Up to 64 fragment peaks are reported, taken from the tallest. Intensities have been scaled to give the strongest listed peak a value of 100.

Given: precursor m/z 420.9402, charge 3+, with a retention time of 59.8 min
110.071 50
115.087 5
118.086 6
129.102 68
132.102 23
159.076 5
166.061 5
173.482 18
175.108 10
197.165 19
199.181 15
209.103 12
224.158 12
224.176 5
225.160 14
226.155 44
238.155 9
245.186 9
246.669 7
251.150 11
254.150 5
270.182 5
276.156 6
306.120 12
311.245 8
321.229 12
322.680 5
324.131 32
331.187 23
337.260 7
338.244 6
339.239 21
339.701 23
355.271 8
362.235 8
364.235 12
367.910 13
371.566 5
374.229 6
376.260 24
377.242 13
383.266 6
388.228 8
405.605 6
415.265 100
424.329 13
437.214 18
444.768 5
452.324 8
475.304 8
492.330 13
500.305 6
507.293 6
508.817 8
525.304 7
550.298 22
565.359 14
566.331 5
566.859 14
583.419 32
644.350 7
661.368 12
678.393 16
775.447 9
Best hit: KLIHADPKLLL
Match confidence: firm, 99%
Monoisotopic mass: 1259.7965 Da
Intensity explained: 62%
Bond coverage: 7 of 10
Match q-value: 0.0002
Taxon: Homo sapiens
Ion assignments: y1 (132.102); y2 (245.186); y5 (583.419); y10++ (566.859); b3 (355.271); b4 (492.330); b4++ (246.669); b6 (678.393); b6++ (339.701); b7 (775.447); b7++ (388.228); b9++ (508.817); b10++ (565.359); y8-H2O++ (444.768); b2-H2O (224.176); b2-NH3 (225.160); b3-H2O (337.260); b3-NH3 (338.244); b4-NH3 (475.304); b4-NH3++ (238.155); b6-NH3 (661.368); b6-NH3++ (331.187); b9-NH3++ (500.305); p-NH3+++ (415.265); internal HA (209.103); internal PK (226.155); internal IH (251.150); internal HAD (324.131); internal PKL (339.239); internal LIH (364.235); internal IHAD (437.214); internal PKLL (452.324); immonium H (110.071)

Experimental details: The analysed material came from Homo sapiens. Sample conditions: run type: fraction series; strain: SK-N-MC expressing HLA-A*02:01; material: cells; health: Ewing sarcoma; treatment: interferon gamma; dose: 100 IU/mL; time: 24 h; extract: HLA class I peptides (bb7.2 immunoprecipitation); fraction: 5. Proteolytic digestion was not part of the sample preparation. Instrument and fragmentation method: Orbitrap Fusion, HCD.